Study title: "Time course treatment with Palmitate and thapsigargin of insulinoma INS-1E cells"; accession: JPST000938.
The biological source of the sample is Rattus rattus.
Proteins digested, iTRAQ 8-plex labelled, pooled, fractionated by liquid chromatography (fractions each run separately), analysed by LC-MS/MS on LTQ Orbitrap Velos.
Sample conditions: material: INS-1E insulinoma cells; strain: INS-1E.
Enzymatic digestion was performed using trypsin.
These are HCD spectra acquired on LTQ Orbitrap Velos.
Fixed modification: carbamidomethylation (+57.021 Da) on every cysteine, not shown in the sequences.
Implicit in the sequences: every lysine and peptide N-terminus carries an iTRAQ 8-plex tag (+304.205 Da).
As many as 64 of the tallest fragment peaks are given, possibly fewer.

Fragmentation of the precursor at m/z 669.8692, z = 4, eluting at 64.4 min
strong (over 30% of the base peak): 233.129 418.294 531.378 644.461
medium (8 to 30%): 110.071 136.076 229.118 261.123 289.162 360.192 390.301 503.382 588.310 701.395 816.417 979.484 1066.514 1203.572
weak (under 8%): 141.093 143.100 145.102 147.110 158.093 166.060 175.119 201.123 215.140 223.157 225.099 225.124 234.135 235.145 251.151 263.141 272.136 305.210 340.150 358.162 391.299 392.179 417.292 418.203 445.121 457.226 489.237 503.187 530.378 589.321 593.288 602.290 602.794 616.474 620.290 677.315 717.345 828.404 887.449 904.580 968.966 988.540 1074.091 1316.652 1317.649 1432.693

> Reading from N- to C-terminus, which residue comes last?
The residue is arginine (R).

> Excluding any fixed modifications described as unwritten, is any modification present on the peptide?
None.

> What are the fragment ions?
110.07  Imm-H
136.08  Imm-Y
158.09  y1-NH3
175.12  y1
201.12  int. VE-CO
223.16  int. LH-CO
225.10  int. HS
229.12  int. VE
233.13  int. PY-CO
234.14  int. PY-CO M+1
235.15  int. YV-CO
251.15  int. LH
261.12  int. PY
263.14  int. YV
272.14  y2-NH3
289.16  y2
305.21  cleaved tag
340.15  int. ELD-H2O
358.16  int. ELD
360.19  int. PYV
390.30  a1
391.30  a1 M+1
392.18  int. YVE
418.20  y3
418.29  b1
457.23  int. VELD
489.24  int. PYVE
503.19  int. HSYD
503.38  a2
531.38  b2
588.31  y5
589.32  y5 M+1
593.29  y10-H2O^2
602.29  y10^2
616.47  a3
644.46  b3
701.40  y6
717.35  int. PYVELD
816.42  y7
828.40  y14-H2O^2
904.58  b5
979.48  y8
988.54  b14^2
1066.51  y9
1203.57  y10
1316.65  y11
1317.65  y11 M+1

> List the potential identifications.
  LILPYVELDLHSYDLGIENR | 99%

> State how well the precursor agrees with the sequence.
The theoretical m/z is 669.8692, which gives an error of 0.0 ppm.